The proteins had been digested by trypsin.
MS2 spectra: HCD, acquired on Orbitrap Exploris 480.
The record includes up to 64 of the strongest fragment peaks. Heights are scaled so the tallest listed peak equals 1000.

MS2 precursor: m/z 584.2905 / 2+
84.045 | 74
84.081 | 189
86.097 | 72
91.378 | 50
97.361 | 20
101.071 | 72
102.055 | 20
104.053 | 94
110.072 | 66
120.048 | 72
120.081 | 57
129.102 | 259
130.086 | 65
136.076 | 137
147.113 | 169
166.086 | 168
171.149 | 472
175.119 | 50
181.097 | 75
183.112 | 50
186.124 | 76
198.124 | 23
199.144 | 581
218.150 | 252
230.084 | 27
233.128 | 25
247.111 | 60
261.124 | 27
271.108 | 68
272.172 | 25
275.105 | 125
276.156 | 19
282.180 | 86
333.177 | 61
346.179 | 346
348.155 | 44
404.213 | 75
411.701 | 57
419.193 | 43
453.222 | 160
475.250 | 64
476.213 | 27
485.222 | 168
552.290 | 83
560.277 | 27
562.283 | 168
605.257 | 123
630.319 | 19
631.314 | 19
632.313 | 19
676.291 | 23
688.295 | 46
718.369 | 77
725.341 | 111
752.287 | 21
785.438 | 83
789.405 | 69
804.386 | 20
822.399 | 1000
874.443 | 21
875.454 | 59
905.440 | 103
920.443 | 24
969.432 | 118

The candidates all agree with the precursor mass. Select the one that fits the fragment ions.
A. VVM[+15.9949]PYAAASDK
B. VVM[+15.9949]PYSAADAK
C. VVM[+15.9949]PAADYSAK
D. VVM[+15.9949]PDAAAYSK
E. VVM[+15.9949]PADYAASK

(B)

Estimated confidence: 99%
Fragment ions: 822.40 = y8 | 199.14 = b2 | 171.15 = a2 | 346.18 = b3 | 129.10 = y1-H2O | 218.15 = y2 | 84.08 = K-NH3 immonium | 147.11 = y1 | 562.28 = y6 | 485.22 = y9^2 | 453.22 = y9-CH4SO^2 | 136.08 = Y immonium | 605.26 = int. PYSAAD | 969.43 = y9 | 725.34 = y7 | 905.44 = y9-CH4SO | 104.05 = M immonium | 282.18 = b3-CH4SO | 552.29 = prec-CH4SO^2 | 404.21 = y4 | 130.09 = y1-NH3 | 475.25 = y5 | 333.18 = y3 | 247.11 = int. VM[+15.9949] | 411.70 = y8^2 | 348.16 = int. PYS | 419.19 = int. PYSA | 261.12 = int. PY | 476.21 = y9-H2O^2 | 233.13 = int. PY-CO | 804.39 = y8-H2O